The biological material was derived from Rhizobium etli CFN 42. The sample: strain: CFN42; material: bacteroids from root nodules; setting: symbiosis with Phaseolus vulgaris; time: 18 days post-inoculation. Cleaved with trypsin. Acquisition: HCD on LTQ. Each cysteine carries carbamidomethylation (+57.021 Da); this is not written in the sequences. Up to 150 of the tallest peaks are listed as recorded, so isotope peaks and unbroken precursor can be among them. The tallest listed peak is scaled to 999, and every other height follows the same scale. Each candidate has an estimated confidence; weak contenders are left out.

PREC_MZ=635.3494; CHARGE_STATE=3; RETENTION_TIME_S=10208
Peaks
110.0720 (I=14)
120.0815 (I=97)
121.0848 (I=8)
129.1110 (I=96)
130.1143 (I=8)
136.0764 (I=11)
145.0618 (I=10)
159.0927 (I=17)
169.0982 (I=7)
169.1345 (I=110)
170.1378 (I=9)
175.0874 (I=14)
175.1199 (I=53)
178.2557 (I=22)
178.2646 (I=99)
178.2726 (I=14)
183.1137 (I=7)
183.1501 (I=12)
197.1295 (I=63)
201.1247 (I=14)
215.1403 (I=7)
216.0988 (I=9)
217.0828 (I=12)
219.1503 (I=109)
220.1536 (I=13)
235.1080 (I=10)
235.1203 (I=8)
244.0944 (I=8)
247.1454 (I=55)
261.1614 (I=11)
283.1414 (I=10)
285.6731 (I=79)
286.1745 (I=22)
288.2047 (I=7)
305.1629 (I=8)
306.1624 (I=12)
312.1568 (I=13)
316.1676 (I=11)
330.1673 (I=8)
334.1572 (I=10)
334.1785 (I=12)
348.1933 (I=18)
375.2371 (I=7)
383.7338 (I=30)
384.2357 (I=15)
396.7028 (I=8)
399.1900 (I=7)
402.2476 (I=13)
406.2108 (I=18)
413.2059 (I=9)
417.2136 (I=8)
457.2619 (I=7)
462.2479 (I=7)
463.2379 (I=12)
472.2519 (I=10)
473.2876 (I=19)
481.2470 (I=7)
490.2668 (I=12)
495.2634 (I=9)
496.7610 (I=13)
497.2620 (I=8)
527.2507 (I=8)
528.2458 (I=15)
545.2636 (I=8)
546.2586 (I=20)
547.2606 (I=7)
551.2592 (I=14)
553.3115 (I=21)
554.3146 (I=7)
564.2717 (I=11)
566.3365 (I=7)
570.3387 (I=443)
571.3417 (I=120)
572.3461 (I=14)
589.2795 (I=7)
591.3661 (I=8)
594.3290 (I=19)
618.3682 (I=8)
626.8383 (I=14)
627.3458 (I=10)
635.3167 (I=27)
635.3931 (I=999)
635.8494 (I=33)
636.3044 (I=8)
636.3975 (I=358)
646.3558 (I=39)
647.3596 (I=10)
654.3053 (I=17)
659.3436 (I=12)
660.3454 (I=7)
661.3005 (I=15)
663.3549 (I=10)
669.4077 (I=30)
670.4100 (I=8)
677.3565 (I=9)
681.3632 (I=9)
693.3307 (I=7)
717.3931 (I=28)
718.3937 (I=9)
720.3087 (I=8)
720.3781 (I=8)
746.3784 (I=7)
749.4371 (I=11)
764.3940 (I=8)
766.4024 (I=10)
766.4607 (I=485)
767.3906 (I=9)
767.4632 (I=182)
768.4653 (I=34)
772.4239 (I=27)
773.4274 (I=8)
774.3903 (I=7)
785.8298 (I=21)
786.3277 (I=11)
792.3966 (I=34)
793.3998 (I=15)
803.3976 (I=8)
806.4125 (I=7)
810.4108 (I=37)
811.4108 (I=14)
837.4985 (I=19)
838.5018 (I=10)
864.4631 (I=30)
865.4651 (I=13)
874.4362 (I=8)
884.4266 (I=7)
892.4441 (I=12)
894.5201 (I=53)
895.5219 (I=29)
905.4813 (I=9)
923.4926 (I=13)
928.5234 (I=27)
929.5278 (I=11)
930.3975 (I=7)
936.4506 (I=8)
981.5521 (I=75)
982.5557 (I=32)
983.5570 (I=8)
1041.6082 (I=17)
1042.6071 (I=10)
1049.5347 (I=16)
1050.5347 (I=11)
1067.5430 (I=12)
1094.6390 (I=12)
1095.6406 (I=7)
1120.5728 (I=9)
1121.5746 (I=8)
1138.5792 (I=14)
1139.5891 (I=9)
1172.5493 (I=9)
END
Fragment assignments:
mz,ion
175.1199,y1
288.2047,y2
402.2476,y3
473.2876,y4
570.3387,y5
285.6731,y5++
669.4077,y6
766.4607,y7
383.7338,y7++
837.4985,y8
894.5201,y9
981.5521,y10
1094.6390,y11
247.1454,b2
334.1785,b3
481.2470,b4
594.3290,b5
681.3632,b6
810.4108,b7
923.4926,b8
1067.5430,b10
1138.5792,b11
384.2357,y3-H2O
553.3115,y5-NH3
749.4371,y7-NH3
316.1676,b3-H2O
463.2379,b4-H2O
663.3549,b6-H2O
792.3966,b7-H2O
905.4813,b8-H2O
1049.5347,b10-H2O
1120.5728,b11-H2O
219.1503,a2
566.3365,a5
145.0618,SG internal
169.0982,AP internal
169.1345,PV-CO internal
183.1137,LS-H2O internal
197.1295,PV internal
201.1247,LS internal
216.0988,SGA internal
217.0828,SE internal
235.1080,SF internal
261.1614,FL internal
283.1414,PAN internal
312.1568,LSE-H2O internal
330.1673,LSE internal
348.1933,SFL internal
120.0815,F immonium
121.0848,F immonium 13C
170.1378,PV-CO internal 13C
220.1536,a2 13C
286.1745,y5++ 13C
554.3146,y5-NH3 13C
571.3417,y5 13C
572.3461,y5 13C2
670.4100,y6 13C
767.4632,y7 13C
768.4653,y7 13C2
793.3998,b7-H2O 13C
811.4108,b7 13C
838.5018,y8 13C
895.5219,y9 13C
982.5557,y10 13C
983.5570,y10 13C2
1050.5347,b10-H2O 13C
1095.6406,y11 13C
1121.5746,b11-H2O 13C
1139.5891,b11 13C
Best hit: FVSFLSEISGAPVPANIR [99%]
Formula: C88H138N22O25; Calculated mass: 1903.0203 Da; Intensity explained: 52%; Bonds covered: 16 of 17; Organism: Rhizobium etli